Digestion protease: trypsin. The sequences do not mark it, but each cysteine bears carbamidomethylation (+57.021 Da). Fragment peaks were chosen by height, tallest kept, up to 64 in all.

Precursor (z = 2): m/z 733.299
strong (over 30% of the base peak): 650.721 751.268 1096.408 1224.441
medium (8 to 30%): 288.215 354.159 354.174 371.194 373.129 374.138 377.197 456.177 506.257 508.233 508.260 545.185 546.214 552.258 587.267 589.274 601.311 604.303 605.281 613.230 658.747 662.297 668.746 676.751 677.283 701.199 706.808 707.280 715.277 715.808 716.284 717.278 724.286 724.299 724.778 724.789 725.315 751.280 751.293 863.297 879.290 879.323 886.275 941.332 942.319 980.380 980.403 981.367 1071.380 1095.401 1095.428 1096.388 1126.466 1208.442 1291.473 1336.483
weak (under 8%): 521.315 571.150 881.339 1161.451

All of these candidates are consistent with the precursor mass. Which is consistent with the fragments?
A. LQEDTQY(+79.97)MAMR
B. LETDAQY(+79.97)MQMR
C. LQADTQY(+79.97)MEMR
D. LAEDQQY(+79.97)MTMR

A

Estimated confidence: 99%
Peak labels:
- b3, 371.194
- y3, 377.197
- y4, 508.233
- b5, 587.267
- y10^2, 676.751
- precursor-H2O^2, 724.286
- precursor-NH3^2, 724.778
- y5, 751.268
- y6, 879.323
- b7-NH3, 941.332
- y7, 980.380
- b8-H2O, 1071.380
- y8, 1095.401
- y9, 1224.441
- b10, 1291.473